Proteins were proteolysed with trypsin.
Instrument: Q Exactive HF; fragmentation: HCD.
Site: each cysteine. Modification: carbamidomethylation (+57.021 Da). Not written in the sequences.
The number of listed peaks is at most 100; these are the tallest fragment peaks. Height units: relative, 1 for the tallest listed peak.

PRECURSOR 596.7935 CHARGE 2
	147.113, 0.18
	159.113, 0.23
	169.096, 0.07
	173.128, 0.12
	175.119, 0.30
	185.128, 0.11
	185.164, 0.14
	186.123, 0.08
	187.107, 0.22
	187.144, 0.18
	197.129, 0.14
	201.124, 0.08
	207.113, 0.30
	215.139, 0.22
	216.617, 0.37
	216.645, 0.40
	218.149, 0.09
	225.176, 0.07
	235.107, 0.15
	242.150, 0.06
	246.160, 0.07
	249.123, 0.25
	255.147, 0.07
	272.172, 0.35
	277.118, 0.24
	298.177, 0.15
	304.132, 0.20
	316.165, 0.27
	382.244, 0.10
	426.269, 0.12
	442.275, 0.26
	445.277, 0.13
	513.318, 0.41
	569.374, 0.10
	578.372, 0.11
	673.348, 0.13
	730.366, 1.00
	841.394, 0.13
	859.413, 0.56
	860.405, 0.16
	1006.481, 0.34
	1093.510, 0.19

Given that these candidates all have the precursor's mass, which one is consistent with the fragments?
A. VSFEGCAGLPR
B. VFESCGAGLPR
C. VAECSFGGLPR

Answer: A

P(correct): 0.99
Ions assigned:
730.366	y7
859.413	y8
513.318	y5
272.172	y2
1006.481	y9
207.113	internal SF-CO
175.119	y1
316.165	b3-H2O
442.275	y4
249.123	internal FE-CO
277.118	internal FE
159.113	a2
187.107	b2
1093.510	y10
235.107	internal SF
673.348	y6
841.394	y8-H2O
169.096	b2-H2O
255.147	y2-NH3
242.150	internal AGL